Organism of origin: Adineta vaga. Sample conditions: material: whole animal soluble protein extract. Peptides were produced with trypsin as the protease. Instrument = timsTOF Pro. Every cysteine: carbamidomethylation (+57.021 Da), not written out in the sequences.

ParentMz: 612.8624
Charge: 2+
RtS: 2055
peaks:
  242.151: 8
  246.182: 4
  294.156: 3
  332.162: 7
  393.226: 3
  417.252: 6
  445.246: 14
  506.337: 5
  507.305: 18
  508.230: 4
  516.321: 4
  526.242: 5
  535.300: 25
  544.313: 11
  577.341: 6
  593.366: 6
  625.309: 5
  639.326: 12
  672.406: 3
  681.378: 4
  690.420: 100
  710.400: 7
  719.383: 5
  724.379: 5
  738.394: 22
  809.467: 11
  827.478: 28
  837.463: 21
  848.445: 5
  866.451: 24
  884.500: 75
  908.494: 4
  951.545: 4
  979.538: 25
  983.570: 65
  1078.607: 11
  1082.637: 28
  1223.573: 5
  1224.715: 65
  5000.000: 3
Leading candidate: GAVVAHPSFLVK
Probability: 0.98
Modified residues: none | Calculated mass: 1223.7026 Da | Error: +6.2 ppm | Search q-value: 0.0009 | Neutral mass: 1223.710 Da
Peak annotations:
y2	246.182
int PSF	332.162
int PSFL	445.246
y4	506.337
a6	507.305
b6	535.300
int PSFLV	544.313
y5	593.366
y6-H2O	672.406
y6	690.420
b8	719.383
y7-H2O	809.467
y7	827.478
b9-H2O	848.445
b9	866.451
a10	951.545
b10	979.538
b11	1078.607
precursor	1224.715